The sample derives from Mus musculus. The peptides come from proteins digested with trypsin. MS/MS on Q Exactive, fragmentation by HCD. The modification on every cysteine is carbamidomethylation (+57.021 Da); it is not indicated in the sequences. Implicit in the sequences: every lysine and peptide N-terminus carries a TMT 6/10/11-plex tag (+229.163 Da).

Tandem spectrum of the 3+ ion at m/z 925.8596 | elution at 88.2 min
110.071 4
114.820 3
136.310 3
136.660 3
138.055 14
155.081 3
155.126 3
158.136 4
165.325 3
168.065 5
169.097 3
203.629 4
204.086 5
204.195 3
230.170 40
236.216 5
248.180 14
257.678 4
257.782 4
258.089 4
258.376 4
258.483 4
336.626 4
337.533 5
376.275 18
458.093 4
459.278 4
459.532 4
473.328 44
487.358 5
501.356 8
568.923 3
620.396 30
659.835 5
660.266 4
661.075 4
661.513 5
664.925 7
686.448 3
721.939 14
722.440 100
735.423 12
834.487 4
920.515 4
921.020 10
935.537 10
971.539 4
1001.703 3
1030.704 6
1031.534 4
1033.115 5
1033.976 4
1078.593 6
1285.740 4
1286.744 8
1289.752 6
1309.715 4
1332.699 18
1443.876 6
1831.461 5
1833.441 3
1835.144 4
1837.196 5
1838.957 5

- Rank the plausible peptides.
  #1 GKKPTEDPANDTVDFPK: 99%

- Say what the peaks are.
  y1 +K (376.275), y2 +P (473.328), y3 +F (620.396), y4 +D (735.423), y5 +V (834.487), y6 +T (935.537), y10 (1332.699), b3 +GKK (1001.703), b3²⁺ (501.356), b6²⁺ +PTE (664.925), b7 +D (1443.876), b7²⁺ (722.440), b11²⁺ (921.020), b12²⁺ +T (971.539), b14²⁺ +VD (1078.593), internal-PA (169.097), intact tag (230.170)

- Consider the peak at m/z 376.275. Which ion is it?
  The peak at m/z 376.275 belongs to y1, i.e. the last residue (K), charge 1+.

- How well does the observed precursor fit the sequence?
  Using the theoretical m/z of 925.8615, one obtains an error of -2.0 ppm.

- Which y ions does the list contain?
  y1, y2, y3, y4, y5, y6 and y10.

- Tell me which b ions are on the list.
  b3, b6, b7, b11, b12 and b14.